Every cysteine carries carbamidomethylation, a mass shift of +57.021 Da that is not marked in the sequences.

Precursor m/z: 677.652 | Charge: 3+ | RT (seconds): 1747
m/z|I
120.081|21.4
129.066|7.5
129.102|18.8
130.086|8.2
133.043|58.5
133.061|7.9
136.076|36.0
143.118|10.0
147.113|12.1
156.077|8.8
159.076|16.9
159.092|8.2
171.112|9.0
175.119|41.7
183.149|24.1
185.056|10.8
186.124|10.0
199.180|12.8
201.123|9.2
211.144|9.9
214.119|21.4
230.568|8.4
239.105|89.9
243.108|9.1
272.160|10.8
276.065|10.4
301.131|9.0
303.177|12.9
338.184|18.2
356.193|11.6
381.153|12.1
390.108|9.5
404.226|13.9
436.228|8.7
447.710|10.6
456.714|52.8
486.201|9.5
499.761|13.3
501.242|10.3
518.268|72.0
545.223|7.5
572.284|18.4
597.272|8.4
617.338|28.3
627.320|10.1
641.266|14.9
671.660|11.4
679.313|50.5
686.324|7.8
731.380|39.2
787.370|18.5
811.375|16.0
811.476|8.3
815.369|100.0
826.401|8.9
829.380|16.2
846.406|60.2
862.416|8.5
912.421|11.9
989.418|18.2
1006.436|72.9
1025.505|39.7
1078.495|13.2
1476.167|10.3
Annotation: 175.119 [y1]; 303.177 [y2]; 404.226 [y3]; 518.268 [y4]; 617.338 [y5]; 731.380 [y6]; 846.406 [y7]; 1006.436 [y8]; 159.076 [b2]; 272.160 [b3]; 572.284 [b5]; 686.324 [b7]; 815.369 [b8]; 912.421 [b9]; 456.714 [b9++]; 1025.505 [b10]; 501.242 [y4-NH3]; 829.380 [y7-NH3]; 989.418 [y8-NH3]; 447.710 [b9-H2O++]; 787.370 [a8]; 143.118 [int(GI-CO)]; 171.112 [int(GI)]; 183.149 [int(PL-CO)]; 186.124 [int(NV-CO)]; 211.144 [int(PL)]; 214.119 [int(NV)]; 276.065 [int(CD)]; 301.131 [int(YH)]; 381.153 [int(HGGE)]; 390.108 [int(CDN)]; 486.201 [int(PLCD)]; 133.043 [C(cam) immonium]; 136.076 [Y immonium]
Best hit: TGIYHGGEPLCDNVNTQR, 99%
Mods: only the fixed ones | Molecular formula: C84H131N27O30S | Monoisotopic mass: 2029.9276 Da | Cleavages seen: 14 of 17 | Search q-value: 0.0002 | From protein: Phosphatidylinositol 4,5-bisphosphate 3-kinase catalytic subunit alpha isoform (PIK3CA, P42336) | Order taken from the database: T1-G2, Y4-H5

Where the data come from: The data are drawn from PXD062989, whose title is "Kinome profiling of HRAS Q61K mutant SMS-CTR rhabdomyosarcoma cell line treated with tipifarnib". Sample source (organism): Homo sapiens. Recorded for this sample: strain: SMS-CTR; material: rhabdomyosarcoma cell line; genotype: HRAS Q61K mutant; extract: multiplexed kinase inhibitor bead enrichment. Proteolysis was carried out with trypsin. Data were collected with HCD fragmentation on Q Exactive HF.